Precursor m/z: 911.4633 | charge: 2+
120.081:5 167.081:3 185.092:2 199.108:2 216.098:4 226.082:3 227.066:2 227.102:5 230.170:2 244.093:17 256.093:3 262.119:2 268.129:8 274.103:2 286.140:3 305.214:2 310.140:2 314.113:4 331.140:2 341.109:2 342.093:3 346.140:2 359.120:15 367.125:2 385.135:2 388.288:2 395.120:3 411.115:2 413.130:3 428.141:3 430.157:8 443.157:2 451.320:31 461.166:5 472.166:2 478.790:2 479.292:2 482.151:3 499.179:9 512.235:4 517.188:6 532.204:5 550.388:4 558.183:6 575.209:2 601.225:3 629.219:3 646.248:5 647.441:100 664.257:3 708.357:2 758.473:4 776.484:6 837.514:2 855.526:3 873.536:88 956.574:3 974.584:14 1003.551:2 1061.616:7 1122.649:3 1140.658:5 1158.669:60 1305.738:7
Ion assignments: 451.320 (y(1) +K(+304.21)) | 550.388 (y(2) +V) | 647.441 (y(3) +P) | 776.484 (y(4) +E) | 873.536 (y(5) +P) | 974.584 (y(6) +T) | 1061.616 (y(7) +S) | 1158.669 (y(8) +P) | 1305.738 (y(9) +F) | 244.093 (b(2) +NE) | 359.120 (b(3) +D) | 430.157 (b(4) +A) | 517.188 (b(5) +S) | 664.257 (b(6) +F) | 758.473 (y(4)-H2O) | 855.526 (y(5)-H2O) | 956.574 (y(6)-H2O) | 1140.658 (y(8)-H2O) | 226.082 (b(2)-H2O) | 227.066 (b(2)-NH3) | 341.109 (b(3)-H2O) | 342.093 (b(3)-NH3) | 413.130 (b(4)-NH3) | 499.179 (b(5)-H2O) | 646.248 (b(6)-H2O) | 216.098 (a(2)) | 167.081 (int(PS-H2O)) | 185.092 (int(PS)) | 199.108 (int(TP)) | 227.102 (int(PE)) | 256.093 (int(DAS-H2O)) | 268.129 (int(PST-H2O)) | 274.103 (int(DAS)) | 286.140 (int(PST)) | 512.235 (int(PSTPE)) | 120.081 (Imm-F) | 305.214 (cleaved tag)
Match: NEDASFPSTPEPVK(+304.21)
Reliability: near certain
Formula: C74[13C]7H125N17[15N]2O28
Monoisotopic mass: 1820.9117 Da
Precursor mass error: +0.2 ppm
Matched intensity: 87%
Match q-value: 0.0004
Source protein: Reticulon-4 (Rtn4, Q9JK11)
Precursor neutral mass: 1820.912 Da

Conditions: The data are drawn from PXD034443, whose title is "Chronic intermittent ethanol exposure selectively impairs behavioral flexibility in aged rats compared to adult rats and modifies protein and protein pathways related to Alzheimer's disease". The sample was sourced from Rattus norvegicus. The sample: material: hippocampus; time: young adult (8 weeks old at start); tmt mix: ethanol gavage and water gavage rats; fraction: 8. Peptides were generated by digestion with trypsin. Data were collected on Q Exactive HF.